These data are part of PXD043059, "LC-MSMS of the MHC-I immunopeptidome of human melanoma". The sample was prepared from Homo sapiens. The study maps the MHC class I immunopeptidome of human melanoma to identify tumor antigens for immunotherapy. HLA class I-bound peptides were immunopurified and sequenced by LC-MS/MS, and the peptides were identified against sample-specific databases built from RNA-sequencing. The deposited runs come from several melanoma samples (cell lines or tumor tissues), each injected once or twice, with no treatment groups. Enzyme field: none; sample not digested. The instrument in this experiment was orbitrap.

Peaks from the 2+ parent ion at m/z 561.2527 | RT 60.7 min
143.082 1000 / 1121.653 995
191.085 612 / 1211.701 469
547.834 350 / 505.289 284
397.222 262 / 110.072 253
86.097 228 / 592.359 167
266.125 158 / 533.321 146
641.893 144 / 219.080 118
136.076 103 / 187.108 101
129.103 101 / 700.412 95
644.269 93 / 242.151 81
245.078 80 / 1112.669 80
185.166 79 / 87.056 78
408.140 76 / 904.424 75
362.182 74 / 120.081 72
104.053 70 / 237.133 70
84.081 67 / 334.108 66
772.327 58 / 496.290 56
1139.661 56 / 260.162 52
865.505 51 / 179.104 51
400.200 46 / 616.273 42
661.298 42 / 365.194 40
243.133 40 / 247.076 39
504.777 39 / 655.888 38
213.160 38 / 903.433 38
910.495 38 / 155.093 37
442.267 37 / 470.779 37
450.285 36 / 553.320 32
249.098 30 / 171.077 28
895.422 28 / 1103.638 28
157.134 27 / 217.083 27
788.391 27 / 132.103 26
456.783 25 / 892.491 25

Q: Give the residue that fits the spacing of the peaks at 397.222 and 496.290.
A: Difference 99.068, in line with valine (V) (residue mass 99.068).

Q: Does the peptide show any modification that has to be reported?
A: None.

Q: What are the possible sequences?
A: SMDEYVHQI 99%

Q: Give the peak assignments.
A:
a2: 191.085
y3: 397.222
H immonium: 110.072
L/I immonium: 86.097
b2: 219.080
Y immonium: 136.076
y2-H2O: 242.151
internal DEY: 408.140
M immonium: 104.053
b3: 334.108
y4: 496.290
y2: 260.162
internal YVH: 400.200
internal VHQ: 365.194
y2-NH3: 243.133
y7: 903.433
y6: 788.391
y1: 132.103

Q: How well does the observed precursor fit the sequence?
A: The deviation from the calculated m/z of 561.2502 is +4.4 ppm.

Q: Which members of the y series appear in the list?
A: y1, y2, y3, y4, y6 and y7.

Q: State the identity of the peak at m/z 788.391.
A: Peak m/z 788.391 -> y6: the last 6 residues (EYVHQI), charge 1+.

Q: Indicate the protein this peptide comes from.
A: Probable ATP-dependent RNA helicase DDX59 (DDX59, Q5T1V6), residues 525 to 533.